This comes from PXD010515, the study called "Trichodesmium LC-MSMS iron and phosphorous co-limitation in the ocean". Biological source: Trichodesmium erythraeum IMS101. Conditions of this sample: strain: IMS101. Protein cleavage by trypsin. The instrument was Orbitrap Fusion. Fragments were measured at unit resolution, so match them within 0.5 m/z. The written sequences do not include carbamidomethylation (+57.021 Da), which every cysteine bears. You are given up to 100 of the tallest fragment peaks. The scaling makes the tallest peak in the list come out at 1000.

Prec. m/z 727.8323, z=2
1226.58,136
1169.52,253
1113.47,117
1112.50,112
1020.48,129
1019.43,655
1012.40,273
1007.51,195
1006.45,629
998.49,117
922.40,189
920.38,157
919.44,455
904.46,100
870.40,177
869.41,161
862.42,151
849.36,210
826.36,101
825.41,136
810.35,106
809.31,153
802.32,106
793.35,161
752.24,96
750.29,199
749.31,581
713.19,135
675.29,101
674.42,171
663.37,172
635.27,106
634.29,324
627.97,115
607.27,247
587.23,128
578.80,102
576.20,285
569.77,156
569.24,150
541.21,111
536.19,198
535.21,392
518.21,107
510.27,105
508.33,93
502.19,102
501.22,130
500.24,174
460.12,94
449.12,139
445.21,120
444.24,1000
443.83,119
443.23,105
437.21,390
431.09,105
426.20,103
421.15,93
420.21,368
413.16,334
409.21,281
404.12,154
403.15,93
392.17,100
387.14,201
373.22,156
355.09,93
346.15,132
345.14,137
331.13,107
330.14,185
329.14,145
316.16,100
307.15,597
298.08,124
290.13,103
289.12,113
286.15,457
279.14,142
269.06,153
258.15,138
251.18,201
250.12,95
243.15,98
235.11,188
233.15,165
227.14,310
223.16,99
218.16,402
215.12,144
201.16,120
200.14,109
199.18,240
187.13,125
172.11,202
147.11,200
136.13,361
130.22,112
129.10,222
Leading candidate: NGNYSGIDVDICK - very high, 99%
Mods: only the fixed ones; Formula: C60H95N17O23S; Error: -0.5 ppm; Matched intensity: 36%; Bonds covered: 11 of 12; From protein: Extracellular solute-binding protein, family 3 (Tery_1998, Q113S7); Organism: Trichodesmium erythraeum; Precursor neutral mass: 1453.650 Da; Residues whose order the peaks leave open: N1-G2
Matched peaks: 129.10: y1-H2O, 136.13: imm. Y, 147.11: y1, 172.11: b2, 258.15: a3, 269.06: b3-NH3, 286.15: b3, 289.12: y2-H2O, 307.15: y2, 403.15: y3-NH3, 420.21: y3, 431.09: b4-H2O, 449.12: b4, 518.21: b5-H2O or y4-NH3, 535.21: y4, 536.19: b5, 576.20: b6-NH3, 634.29: y5, 635.27: y5+i, 749.31: y6, 750.29: y6+i, 862.42: y7, 919.44: y8, 1006.45: y9, 1007.51: y9+i, 1169.52: y10